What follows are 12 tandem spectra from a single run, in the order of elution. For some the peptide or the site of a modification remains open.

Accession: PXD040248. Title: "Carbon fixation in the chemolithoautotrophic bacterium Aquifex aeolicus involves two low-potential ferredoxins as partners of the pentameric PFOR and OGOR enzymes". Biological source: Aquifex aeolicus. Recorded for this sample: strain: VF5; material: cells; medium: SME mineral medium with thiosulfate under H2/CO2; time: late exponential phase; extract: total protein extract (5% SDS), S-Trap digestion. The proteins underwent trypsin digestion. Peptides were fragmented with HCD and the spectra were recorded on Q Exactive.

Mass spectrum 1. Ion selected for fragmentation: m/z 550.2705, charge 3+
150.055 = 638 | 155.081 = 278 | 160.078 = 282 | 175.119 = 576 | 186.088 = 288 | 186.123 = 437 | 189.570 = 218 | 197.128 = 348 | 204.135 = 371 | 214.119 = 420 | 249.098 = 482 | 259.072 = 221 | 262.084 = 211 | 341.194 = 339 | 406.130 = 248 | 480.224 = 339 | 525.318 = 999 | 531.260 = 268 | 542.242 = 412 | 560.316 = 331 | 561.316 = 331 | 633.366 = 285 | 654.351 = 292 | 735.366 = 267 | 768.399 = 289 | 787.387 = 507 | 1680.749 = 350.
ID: none found
Precursor neutral mass: 1647.790 Da

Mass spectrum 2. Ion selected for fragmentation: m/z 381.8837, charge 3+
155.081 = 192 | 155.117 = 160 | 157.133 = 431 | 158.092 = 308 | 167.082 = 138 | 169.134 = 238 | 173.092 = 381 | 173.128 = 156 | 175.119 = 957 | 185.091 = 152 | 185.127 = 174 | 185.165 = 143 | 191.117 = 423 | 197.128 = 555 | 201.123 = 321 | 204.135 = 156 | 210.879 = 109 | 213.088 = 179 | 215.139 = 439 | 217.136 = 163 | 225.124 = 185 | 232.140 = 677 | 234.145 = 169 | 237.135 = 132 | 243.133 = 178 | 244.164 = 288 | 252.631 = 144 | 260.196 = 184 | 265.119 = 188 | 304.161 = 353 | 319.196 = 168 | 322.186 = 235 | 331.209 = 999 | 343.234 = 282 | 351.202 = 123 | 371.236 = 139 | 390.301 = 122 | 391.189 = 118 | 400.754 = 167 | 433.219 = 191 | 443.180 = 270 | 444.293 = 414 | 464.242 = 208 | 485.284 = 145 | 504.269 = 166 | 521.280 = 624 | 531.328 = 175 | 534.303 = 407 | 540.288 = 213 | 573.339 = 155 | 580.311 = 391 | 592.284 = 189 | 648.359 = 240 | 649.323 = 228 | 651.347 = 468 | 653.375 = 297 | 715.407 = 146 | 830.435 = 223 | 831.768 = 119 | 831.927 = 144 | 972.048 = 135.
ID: unassigned
Precursor neutral mass: 1142.629 Da

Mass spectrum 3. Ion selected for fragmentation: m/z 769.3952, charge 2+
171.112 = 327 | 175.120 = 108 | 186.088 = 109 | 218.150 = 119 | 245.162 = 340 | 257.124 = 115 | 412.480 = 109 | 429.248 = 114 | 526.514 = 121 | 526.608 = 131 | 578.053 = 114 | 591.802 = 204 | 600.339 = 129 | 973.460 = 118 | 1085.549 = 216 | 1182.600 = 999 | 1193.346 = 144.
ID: unidentified
Precursor neutral mass: 1536.776 Da

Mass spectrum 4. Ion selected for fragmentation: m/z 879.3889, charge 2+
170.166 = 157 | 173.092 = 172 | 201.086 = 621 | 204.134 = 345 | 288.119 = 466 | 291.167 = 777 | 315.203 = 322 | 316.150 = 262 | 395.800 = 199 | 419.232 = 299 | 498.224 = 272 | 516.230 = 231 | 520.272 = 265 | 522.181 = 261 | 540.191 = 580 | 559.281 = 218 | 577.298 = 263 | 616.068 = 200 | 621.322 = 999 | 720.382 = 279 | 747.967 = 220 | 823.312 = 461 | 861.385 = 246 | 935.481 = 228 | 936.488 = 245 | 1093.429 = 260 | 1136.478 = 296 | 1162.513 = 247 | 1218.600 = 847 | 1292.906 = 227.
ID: unknown
Precursor neutral mass: 1756.763 Da

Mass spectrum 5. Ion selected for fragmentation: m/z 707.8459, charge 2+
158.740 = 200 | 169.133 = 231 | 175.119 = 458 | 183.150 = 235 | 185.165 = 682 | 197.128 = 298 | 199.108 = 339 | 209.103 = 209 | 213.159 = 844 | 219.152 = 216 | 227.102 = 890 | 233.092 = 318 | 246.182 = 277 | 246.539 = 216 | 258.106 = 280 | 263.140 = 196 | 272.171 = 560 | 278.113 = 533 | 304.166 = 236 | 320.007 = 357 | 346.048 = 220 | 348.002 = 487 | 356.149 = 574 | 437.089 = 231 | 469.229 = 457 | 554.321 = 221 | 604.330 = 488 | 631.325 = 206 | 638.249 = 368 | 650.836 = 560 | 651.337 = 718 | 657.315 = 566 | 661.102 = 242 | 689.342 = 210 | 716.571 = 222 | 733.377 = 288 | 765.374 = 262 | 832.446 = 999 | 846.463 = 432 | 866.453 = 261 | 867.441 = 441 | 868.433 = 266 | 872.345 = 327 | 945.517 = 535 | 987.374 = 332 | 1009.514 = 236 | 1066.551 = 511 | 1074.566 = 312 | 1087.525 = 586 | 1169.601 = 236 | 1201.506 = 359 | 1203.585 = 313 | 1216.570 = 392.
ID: not identified
Precursor neutral mass: 1413.677 Da

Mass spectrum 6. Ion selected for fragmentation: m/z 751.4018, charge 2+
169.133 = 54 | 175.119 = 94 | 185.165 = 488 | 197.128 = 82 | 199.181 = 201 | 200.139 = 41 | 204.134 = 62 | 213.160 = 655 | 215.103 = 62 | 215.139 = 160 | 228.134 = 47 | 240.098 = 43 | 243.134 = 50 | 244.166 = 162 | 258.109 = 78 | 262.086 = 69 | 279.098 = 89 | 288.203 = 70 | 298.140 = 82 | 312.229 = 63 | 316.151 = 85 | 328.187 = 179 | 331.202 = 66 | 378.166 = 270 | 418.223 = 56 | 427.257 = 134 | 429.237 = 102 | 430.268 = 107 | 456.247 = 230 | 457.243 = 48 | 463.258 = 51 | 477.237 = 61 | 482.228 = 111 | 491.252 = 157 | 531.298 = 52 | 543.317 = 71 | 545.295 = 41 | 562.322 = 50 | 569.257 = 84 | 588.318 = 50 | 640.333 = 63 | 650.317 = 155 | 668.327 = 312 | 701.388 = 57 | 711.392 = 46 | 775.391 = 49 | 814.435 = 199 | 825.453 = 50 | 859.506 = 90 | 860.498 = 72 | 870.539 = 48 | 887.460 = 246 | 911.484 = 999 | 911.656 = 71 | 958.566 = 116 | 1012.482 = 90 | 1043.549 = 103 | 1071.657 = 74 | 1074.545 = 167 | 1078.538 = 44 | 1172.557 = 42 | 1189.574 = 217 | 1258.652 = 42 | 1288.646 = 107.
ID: not identified
Precursor neutral mass: 1500.789 Da

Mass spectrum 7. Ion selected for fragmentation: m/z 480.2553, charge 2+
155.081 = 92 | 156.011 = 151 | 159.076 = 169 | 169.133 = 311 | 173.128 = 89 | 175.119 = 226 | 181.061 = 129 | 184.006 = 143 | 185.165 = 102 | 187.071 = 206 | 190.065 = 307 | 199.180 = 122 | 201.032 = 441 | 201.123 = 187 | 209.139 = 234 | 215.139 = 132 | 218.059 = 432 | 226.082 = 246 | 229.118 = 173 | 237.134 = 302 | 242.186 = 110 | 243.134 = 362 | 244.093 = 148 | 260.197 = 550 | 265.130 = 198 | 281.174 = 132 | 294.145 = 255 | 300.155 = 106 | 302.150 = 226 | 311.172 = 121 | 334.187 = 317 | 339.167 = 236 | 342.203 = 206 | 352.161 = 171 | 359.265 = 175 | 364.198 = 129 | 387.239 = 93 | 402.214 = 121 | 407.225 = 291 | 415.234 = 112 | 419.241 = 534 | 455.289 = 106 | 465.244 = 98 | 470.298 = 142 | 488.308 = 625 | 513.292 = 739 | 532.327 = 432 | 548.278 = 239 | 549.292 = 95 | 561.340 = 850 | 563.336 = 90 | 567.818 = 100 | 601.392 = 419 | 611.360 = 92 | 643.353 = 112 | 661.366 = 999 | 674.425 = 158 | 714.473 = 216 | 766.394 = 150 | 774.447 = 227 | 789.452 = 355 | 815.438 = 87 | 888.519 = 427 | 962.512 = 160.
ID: unassigned
Precursor neutral mass: 958.496 Da

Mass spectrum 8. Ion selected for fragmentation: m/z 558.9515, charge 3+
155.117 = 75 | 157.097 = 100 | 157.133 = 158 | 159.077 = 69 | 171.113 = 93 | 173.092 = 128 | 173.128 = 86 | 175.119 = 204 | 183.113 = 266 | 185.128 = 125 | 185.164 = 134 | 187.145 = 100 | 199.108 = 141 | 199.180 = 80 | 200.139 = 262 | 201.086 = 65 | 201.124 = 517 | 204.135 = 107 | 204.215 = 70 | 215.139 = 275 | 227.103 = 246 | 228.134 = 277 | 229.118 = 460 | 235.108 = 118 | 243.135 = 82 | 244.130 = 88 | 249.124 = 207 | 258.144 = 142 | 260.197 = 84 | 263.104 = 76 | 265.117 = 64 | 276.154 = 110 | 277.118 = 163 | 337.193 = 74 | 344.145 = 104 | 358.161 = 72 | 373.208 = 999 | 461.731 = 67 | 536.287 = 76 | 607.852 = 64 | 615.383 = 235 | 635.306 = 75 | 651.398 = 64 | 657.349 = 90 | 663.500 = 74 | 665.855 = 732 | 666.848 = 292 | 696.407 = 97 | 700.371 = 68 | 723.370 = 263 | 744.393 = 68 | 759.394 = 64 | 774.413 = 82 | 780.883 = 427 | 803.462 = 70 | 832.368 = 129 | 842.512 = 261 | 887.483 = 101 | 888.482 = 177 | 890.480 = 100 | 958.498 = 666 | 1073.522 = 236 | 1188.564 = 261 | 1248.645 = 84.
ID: unknown
Precursor neutral mass: 1673.833 Da

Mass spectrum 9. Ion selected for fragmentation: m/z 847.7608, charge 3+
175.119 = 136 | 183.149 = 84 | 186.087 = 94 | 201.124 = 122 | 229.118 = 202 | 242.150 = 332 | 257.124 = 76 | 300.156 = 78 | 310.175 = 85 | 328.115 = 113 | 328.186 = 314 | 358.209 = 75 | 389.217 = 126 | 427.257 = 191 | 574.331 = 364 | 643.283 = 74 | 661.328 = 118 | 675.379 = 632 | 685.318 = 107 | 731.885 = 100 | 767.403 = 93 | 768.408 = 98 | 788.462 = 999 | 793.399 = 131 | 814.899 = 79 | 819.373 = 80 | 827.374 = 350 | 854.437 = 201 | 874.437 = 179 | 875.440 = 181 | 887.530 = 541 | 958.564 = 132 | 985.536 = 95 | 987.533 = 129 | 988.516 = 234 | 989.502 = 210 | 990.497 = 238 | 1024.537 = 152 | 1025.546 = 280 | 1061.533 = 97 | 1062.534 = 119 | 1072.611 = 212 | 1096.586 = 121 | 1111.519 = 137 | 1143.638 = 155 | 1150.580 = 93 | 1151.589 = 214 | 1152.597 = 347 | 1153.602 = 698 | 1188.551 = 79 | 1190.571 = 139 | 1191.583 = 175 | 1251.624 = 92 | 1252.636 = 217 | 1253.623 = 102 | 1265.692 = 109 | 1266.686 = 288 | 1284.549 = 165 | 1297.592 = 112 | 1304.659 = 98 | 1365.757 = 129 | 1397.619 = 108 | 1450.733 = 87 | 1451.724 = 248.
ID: no peptide assigned
Precursor neutral mass: 2540.261 Da
Part of the spectrum fits: EVVVIGAGISGLSTAYR (2+), giving y1 175.119, b2 229.118, b3 328.186, b4 427.257, y7 767.403, y8 854.437, y10 1024.537, y12 1152.597, y13 1265.692

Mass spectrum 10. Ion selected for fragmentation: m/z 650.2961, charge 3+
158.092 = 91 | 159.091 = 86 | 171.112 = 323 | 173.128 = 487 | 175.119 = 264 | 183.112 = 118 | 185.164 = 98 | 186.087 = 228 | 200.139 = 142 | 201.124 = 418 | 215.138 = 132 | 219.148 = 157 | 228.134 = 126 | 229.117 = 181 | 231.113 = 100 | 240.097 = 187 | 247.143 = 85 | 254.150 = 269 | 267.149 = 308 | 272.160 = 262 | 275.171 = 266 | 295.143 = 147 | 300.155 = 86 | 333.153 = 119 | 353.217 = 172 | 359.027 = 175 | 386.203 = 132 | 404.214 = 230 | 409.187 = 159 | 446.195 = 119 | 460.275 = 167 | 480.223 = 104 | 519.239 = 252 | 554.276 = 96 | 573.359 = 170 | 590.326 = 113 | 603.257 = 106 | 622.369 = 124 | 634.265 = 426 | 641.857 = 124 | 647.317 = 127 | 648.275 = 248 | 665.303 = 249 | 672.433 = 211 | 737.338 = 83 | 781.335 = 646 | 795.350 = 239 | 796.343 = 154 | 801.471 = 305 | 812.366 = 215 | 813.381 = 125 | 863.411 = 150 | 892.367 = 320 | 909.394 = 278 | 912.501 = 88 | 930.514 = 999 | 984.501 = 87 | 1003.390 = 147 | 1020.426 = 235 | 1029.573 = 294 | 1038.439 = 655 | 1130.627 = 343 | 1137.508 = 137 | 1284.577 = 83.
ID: unknown
Precursor neutral mass: 1947.866 Da

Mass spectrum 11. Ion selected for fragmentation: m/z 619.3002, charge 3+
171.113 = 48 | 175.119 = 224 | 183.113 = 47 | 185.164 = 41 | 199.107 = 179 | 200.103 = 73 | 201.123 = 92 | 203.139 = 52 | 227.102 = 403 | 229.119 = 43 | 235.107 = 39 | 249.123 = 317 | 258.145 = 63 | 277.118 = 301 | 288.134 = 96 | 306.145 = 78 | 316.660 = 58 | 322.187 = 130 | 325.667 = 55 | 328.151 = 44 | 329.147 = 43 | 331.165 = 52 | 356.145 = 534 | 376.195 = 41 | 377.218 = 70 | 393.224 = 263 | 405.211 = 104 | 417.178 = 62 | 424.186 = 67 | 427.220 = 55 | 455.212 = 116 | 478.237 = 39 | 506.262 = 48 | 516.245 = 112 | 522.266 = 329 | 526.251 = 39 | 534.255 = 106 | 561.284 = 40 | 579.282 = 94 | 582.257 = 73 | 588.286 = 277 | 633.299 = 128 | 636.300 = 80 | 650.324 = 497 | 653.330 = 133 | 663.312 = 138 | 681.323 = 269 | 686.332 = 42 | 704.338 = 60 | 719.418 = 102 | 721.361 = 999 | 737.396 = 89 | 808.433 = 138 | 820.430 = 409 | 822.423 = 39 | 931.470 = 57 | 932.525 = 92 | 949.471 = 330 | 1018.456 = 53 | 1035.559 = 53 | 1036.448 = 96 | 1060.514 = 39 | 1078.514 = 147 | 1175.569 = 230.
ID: unknown
Precursor neutral mass: 1854.879 Da

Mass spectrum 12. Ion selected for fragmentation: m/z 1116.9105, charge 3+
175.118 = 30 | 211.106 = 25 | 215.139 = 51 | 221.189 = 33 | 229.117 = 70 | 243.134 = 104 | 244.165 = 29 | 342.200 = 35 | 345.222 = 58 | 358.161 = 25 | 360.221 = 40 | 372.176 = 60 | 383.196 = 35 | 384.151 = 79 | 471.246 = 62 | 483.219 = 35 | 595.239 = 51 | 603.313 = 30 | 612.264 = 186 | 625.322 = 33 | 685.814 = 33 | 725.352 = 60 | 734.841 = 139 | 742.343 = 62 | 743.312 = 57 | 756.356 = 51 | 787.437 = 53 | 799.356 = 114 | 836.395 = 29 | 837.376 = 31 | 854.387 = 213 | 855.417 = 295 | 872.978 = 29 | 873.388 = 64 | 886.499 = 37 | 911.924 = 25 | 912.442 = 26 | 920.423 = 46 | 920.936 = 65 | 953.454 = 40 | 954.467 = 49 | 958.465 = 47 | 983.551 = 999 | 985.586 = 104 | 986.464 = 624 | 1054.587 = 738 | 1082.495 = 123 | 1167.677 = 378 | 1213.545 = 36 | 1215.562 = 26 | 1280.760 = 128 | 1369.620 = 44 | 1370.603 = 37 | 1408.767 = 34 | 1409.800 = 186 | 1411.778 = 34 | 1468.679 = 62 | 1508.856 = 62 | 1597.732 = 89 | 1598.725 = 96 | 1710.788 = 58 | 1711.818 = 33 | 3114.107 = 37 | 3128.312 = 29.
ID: no reliable match
Precursor neutral mass: 3347.710 Da
Part of the spectrum fits: LPEGVEMVMPGDNVELEVELIAPVALEEGLR (3+), giving y1 175.118, y3 345.222, y5 603.313, b6 625.322, b7 756.356, y8 886.499, y9 983.551, b9 986.464, y10 1054.587, y11 1167.677, y12 1280.760, b13 1369.620, y13 1409.800, b14 1468.679, b15 1597.732